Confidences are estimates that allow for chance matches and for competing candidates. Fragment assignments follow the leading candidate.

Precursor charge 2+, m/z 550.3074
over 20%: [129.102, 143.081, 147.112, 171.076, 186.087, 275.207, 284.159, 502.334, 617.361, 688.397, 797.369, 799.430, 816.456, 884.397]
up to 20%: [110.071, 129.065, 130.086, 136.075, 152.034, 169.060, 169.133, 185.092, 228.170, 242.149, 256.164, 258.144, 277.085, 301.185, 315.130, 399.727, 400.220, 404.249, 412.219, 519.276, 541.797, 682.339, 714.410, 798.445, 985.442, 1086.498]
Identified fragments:
129.07 → int. GA
129.10 → y1-18
130.09 → y1-17
143.08 → a2
147.11 → y1
171.08 → b2
228.17 → int. VK
242.15 → int. LQ
256.16 → a3
275.21 → y2
284.16 → b3
315.13 → int. QAD
399.73 → y8-18^2
400.22 → y8-17^2
412.22 → b4
502.33 → y5
541.80 → parent-17^2
617.36 → y6
688.40 → y7
798.45 → y8-18
799.43 → y8-17
816.46 → y8
Peptide: [+26.0157]-SGLQADGAVKK
Probability correct: 85%
Alternatives: another sequence or form, probability 15%
Theoretical neutral mass: 1098.6033 Da; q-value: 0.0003; Protein: Heat shock protein Hsp90 (Fjoh_0260, A5FND0); Residues: 339-349; Measured neutral mass: 1098.600 Da; Residues whose order the peaks leave open: S1-G2, G7-V9

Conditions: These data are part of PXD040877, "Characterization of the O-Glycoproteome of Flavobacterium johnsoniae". Origin (species): Flavobacterium johnsoniae UW101. Conditions of this sample: strain: UW101; extract: SDS-PAGE gel bands, trypsin digest. Peptides were generated by digestion with trypsin. Acquisition was done on Orbitrap Fusion Lumos.